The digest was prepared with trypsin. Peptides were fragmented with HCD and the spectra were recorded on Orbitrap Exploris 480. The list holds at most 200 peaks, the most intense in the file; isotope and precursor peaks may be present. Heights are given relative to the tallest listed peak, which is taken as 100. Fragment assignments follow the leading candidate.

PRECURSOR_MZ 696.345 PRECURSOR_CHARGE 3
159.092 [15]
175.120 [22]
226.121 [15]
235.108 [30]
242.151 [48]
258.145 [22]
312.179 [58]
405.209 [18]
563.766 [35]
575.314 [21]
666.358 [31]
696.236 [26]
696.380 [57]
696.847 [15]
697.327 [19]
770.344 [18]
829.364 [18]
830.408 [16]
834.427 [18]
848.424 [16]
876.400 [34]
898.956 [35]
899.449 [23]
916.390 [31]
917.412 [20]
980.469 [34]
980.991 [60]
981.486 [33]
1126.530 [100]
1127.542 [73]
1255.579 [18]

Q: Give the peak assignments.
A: 175.120 y1 +R, 312.179 y2 +H, 829.364 y6, 916.390 y7 +S, 1126.530 y9 +PL, 563.766 y9^2+, 1255.579 y10 +E, 242.151 b2 +LQ, 405.209 b3 +Y, 575.314 b5 +AV, 235.108 int YA, 258.145 int AVS, 159.092 immonium W, 1127.542 y9 isotope

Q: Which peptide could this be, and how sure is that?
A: LQYAVSGLEPLSWSEDHR
How sure: 0.99

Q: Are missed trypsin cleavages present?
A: No, none.